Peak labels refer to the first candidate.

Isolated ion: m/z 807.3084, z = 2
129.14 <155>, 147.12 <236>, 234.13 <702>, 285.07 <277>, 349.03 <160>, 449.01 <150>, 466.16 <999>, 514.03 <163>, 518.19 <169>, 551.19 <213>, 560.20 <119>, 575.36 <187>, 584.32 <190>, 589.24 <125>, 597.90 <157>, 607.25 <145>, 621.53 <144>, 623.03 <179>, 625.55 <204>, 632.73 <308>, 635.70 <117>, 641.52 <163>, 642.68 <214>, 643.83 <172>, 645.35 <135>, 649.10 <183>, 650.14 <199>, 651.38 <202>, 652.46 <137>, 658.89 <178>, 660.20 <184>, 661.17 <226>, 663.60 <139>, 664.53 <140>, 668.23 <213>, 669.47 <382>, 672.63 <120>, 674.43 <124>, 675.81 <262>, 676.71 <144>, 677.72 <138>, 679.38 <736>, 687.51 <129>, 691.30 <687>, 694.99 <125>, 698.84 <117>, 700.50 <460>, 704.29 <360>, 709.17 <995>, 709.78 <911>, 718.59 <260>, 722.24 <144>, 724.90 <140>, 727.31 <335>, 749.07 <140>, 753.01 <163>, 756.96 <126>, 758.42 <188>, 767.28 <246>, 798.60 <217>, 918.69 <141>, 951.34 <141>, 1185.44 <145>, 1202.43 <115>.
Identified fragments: a1 or y1-H2O = 129.14, y1 = 147.12, y2 = 234.13, b2 = 285.07, y3 = 349.03, y5 = 551.19, b10-H3PO4^2 = 584.32, b6-H3PO4 = 669.47, precursor-H3PO4^2 = 758.42, b6 = 767.28, y9-H3PO4 = 951.34
Proposed peptide: RKS[+79.9663]LSDS[+79.9663]ESDDSK (more likely than not) or RKS[+79.9663]LSDSES[+79.9663]DDSK (less likely) or RKS[+79.9663]LS[+79.9663]DSESDDSK (less likely) or RKSLS[+79.9663]DS[+79.9663]ESDDSK (less likely)
The peaks do not settle the modification site.
Protein match: Chromobox protein homolog 3 (Cbx3, P23198) | Position in protein: 91-103 | Observed mass: 1612.602 Da

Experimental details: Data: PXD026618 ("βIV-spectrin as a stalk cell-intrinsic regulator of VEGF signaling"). Species of origin: Mus musculus. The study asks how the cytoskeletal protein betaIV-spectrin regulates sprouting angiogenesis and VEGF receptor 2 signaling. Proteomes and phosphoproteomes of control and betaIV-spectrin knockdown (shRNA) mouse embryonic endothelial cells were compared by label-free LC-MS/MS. The data come from Orbitrap Fusion Lumos. Expect fragment mass errors of up to 0.5 m/z.